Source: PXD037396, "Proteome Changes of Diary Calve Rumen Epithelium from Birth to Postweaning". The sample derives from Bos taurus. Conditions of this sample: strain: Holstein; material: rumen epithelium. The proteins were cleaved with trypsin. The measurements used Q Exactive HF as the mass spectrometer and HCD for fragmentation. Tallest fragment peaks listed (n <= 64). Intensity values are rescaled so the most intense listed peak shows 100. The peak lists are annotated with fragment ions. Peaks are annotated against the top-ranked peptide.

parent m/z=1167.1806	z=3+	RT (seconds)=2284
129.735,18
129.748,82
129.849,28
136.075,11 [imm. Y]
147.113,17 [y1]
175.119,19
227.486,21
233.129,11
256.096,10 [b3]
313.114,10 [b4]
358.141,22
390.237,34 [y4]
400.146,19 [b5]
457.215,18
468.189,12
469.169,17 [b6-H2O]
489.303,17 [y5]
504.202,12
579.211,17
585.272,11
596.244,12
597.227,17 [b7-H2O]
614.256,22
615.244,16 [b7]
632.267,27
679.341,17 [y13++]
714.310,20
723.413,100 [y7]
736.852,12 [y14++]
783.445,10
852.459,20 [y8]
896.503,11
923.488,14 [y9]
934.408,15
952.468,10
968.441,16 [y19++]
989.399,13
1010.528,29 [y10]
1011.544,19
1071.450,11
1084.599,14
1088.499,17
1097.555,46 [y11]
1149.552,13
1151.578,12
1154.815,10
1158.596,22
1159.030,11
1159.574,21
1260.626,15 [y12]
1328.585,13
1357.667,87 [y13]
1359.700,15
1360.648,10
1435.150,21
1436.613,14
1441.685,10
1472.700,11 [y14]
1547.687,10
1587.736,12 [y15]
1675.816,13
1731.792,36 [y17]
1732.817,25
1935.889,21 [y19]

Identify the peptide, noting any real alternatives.
  (pyro)-QGSGSSQPM(ox)EVQEGYGFGSDDPYSSAEPHVSGVK [90%]

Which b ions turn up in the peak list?
b3, b4, b5 and b7.